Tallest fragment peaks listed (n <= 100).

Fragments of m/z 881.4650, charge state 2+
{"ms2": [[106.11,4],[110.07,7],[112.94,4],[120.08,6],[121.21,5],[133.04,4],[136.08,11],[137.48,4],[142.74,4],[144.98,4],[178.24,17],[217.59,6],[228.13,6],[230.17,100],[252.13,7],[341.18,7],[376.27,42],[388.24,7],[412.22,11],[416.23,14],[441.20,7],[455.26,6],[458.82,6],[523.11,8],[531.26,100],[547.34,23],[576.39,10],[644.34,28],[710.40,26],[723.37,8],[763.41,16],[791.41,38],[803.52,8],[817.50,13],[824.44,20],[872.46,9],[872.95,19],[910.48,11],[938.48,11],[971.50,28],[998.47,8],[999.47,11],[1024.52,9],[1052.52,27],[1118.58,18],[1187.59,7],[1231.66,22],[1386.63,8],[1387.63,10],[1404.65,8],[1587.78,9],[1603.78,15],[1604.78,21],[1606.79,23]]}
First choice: [+229.1629]-GEDLFFNYGNK[+229.1629] - 0.99
Modified residues: a TMT 6/10/11-plex tag on the N-terminus and a TMT 6/10/11-plex tag on K11; Molecular formula: C76[13C]8H122N16[15N]2O23; Monoisotopic mass: 1760.9139 Da; Precursor mass error: +0.9 ppm; Explained intensity: 70%; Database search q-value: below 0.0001; Protein: Mannose receptor C-type 1 (MRC1, A0ABI7XE34); Protein positions: 112-122; Protein's organism: Felis catus; Measured neutral mass: 1760.915 Da; Residues the ladder does not order: G1-E2, G9-N10
Fragment assignments: tag ion at 230.17, b(3) at 531.26, y(1) at 376.27, b(5) at 791.41, y(6) at 971.50, b(4) at 644.34, b(7) at 1052.52, y(4) at 710.40, y(3) at 547.34, y(8) at 1231.66, y(5) at 824.44, parent-NH3++ at 872.95, y(7) at 1118.58, a(5) at 763.41, b(2) at 416.23, a(6) at 910.48, b(6) at 938.48, immonium Y at 136.08, b(10) isotope at 1387.63, a(7) at 1024.52, parent-H2O++ at 872.46, b(10) at 1386.63, a(2) at 388.24, immonium F at 120.08

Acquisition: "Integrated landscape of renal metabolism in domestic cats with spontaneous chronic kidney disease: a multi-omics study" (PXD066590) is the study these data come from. Sample from Felis catus. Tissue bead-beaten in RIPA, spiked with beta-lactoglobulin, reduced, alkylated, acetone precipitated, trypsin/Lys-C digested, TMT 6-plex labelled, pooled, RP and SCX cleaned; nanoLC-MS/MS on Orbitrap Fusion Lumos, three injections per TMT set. Sample details: material: kidney cortex. The sample was digested using trypsin. Mass spectrometer: Orbitrap Fusion Lumos.